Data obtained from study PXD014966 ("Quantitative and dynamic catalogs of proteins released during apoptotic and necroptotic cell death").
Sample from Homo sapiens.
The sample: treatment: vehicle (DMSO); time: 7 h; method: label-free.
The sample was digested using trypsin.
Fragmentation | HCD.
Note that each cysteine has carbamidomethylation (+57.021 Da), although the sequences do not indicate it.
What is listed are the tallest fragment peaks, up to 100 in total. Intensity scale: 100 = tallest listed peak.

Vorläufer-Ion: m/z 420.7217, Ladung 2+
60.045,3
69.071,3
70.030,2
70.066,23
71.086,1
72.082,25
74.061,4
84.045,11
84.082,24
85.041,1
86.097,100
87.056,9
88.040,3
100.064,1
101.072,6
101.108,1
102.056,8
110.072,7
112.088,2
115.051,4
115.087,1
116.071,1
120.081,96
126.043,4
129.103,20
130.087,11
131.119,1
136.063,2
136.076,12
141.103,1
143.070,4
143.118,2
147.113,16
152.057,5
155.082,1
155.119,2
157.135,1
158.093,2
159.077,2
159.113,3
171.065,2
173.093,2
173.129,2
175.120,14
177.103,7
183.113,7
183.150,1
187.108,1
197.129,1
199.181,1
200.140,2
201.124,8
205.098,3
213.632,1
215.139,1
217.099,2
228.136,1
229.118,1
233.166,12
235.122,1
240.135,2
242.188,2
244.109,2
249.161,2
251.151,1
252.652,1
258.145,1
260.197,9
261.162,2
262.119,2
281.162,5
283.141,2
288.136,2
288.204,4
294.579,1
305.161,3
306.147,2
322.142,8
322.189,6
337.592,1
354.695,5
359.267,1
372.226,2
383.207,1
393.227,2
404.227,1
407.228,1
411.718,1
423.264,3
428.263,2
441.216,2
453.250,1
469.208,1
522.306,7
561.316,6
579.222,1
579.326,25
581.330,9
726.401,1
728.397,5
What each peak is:
immonium F	120.08
y_5	579.33
immonium V	72.08
y_1	175.12
a_2	87.06
y_4	522.31
y_5-18	561.32
y_2	322.19
y_5-18^2	281.16
y_6-18^2	354.70
immonium T	74.06
b_2	115.05
y_2-17	305.16
internal FGT-18	288.14
y_1-17	158.09
internal FGT	306.15
internal GTV-18	240.14
b_3	262.12
b_3-18	244.11
immonium R-17	112.09
y_4-18^2	252.65
precursor-18^2	411.72
y_6	726.40
y_3-17	404.23
y_7-18^2	383.21
internal GTV	258.15
ID: GGFGTVFR, probability 95%
Calculated monoisotopic mass: 839.4290 Da; Error: -0.2 ppm; Matched intensity: 36%; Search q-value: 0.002; Protein match: Receptor-interacting serine/threonine-protein kinase 3 (RIPK3, Q9Y572); Protein positions: 30-37; Organism: Homo sapiens; Neutral mass: 839.429 Da; Stretches of unproven order: T5-V6